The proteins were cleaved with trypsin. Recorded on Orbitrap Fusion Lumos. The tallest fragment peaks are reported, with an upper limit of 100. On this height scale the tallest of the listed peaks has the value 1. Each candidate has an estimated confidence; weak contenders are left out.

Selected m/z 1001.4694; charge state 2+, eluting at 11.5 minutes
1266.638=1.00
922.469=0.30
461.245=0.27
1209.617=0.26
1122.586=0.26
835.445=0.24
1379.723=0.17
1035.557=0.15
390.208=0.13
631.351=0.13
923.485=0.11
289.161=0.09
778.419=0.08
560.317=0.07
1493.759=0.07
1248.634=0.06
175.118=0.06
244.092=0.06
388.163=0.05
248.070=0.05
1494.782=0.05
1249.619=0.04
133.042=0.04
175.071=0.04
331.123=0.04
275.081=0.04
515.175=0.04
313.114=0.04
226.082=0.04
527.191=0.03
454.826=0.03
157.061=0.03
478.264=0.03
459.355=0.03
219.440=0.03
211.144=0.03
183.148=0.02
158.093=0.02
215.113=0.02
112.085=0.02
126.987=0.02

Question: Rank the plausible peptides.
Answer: SSSSC[+57.0215]NLGSSLSGFAVATGGR - high, 99%

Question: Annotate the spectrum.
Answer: 1266.638 -> y14, 922.469 -> y10, 461.245 -> y5, 1209.617 -> y13, 1122.586 -> y12, 835.445 -> y9, 1379.723 -> y15, 1035.557 -> y11, 390.208 -> y4, 631.351 -> y7, 289.161 -> y3, 778.419 -> y8, 560.317 -> y6, 1493.759 -> y16, 1248.634 -> y14-H2O, 175.118 -> y1, 244.092 -> b3-H2O, 388.163 -> C[+57.0215]NL internal, 248.070 -> SC[+57.0215] internal, 1249.619 -> y14-NH3, 133.042 -> imm(C(cam)), 175.071 -> b2, 331.123 -> b4-H2O, 275.081 -> C[+57.0215]N internal, 157.061 -> b2-H2O, 158.093 -> y1-NH3, 215.113 -> y2-NH3, 112.085 -> imm(R-NH3)

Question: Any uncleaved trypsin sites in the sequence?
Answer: No.

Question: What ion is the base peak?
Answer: The annotation at m/z 1266.638 is y14, which stands for the last 14 residues (GSSLSGFAVATGGR), charge 1+.

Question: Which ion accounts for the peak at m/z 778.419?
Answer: Ion y8 is the peak at m/z 778.419: the last 8 residues (FAVATGGR), charge 1+.

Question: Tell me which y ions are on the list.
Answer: y1, y3, y4, y5, y6, y7, y8, y9, y10, y11, y12, y13, y14, y15 and y16.